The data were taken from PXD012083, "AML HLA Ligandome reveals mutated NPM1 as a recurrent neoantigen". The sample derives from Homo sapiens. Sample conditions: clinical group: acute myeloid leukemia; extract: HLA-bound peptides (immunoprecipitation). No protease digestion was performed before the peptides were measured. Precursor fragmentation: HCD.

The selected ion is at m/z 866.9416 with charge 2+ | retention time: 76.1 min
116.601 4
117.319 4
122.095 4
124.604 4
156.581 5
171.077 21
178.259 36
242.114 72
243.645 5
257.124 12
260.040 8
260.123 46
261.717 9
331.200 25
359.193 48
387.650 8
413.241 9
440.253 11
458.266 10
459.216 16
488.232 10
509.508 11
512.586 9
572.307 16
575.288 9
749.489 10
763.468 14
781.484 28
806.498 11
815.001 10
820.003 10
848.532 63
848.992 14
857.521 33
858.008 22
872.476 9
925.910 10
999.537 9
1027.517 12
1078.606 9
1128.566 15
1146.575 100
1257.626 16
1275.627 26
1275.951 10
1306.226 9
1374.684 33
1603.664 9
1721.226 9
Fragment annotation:
* 257.124 = y2 +HT
* 459.216 = y4 +TT
* 572.307 = y5 +L
* 1146.575 = y10
* 1275.627 = y11 +E
* 1374.684 = y12 +V
* 260.123 = b3 +STA
* 359.193 = b4 +V
* 458.266 = b5 +V
* 1128.566 = y10-H2O
* 171.077 = b2-H2O
* 242.114 = b3-H2O
* 440.253 = b5-H2O
* 1257.626 = b12-NH3
* 331.200 = a4
Candidates, best first:
- STAVVEPYNSILTTHT: very likely
Modified residues: none
Calculated mass: 1731.8679 Da
Intensity explained: 52%
Bonds covered: 7 of 15
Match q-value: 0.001
Observed mass: 1731.869 Da
Residues whose order the peaks leave open: S1-A3, P7-I11, H15-T16